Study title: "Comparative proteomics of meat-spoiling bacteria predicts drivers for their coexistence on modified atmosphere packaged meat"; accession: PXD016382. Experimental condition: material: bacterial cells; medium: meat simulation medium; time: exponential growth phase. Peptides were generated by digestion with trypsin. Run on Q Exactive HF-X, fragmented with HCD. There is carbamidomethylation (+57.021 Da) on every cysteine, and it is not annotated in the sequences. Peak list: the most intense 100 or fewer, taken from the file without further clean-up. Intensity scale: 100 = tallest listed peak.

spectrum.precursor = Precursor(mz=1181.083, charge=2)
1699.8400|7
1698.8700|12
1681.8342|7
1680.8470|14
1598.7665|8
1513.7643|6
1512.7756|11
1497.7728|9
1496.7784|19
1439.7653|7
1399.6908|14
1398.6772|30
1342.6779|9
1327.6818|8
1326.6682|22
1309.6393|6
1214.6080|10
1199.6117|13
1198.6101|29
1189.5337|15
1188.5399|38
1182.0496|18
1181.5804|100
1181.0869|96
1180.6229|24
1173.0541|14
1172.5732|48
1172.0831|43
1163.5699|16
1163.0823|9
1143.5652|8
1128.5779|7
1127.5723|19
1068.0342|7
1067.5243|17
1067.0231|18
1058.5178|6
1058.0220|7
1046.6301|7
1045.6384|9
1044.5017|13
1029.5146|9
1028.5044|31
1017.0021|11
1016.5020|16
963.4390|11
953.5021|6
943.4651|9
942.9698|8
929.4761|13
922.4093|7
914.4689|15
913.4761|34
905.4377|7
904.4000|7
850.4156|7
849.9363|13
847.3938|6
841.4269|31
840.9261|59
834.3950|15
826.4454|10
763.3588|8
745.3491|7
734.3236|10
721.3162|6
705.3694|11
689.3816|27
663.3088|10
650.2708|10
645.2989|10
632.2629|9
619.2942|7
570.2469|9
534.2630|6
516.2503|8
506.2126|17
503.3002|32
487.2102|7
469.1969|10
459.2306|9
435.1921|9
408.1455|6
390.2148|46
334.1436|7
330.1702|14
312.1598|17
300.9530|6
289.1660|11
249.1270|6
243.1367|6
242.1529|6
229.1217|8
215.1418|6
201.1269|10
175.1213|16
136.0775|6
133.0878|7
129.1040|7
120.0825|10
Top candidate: EVTFGEW[Oxidation]GLQAVDSHWITNR (75%)
Precursor neutral mass: 2360.151 Da
Ions assigned: 1181.5804 [precursor(2+) iso1]; 1181.0869 [precursor(2+)]; 840.9261 [y(14)-H2O(2+)]; 390.2148 [y(3)]; 1172.0831 [precursor-H2O(2+)]; 913.4761 [y(7)]; 503.3002 [y(4)]; 1028.5044 [y(8)]; 841.4269 [y(14)-H2O(2+) iso1]; 1198.6101 [y(10)]; 689.3816 [y(5)]; 1326.6682 [y(11)]; 1127.5723 [y(9)]; 1496.7784 [y(13)]; 1067.0231 [y(18)(2+)]; 1067.5243 [y(18)(2+) iso1]; 312.1598 [b(3)-H2O]; 175.1213 [y(1)]; 1016.5020 [y(17)(2+)]; 330.1702 [b(3)]; 1680.8470 [y(14)-H2O]; 1199.6117 [y(10) iso1]; 849.9363 [y(14)(2+)]; 1698.8700 [y(14)]; 289.1660 [y(2)]; 1017.0021 [y(17)(2+) iso1]; 120.0825 [immonium F]; 645.2989 [b(6)-H2O]; 201.1269 [a(2)]; 826.4454 [y(6)]; 663.3088 [b(6)]; 459.2306 [b(4)-H2O]; 943.4651 [y(16)(2+) iso1]; 1497.7728 [y(13) iso1]; 1029.5146 [y(8) iso1]; 435.1921 [internal TFGE]; 1327.6818 [y(11) iso1]; 942.9698 [y(16)(2+)]; 229.1217 [b(2)]; 516.2503 [b(5)-H2O]; 334.1436 [internal FGE]; 1058.0220 [y(18)-H2O(2+)]; 1068.0342 [y(18)(2+) iso2]; 922.4093 [b(8)]; 1439.7653 [y(12)]; 904.4000 [b(8)-H2O]; 1128.5779 [y(9) iso1]; 1058.5178 [y(18)-H2O(2+) iso1]; 242.1529 [internal LQ]; 249.1270 [internal TF]; 1309.6393 [y(11)-NH3]; 534.2630 [b(5)]; 215.1418 [internal IT]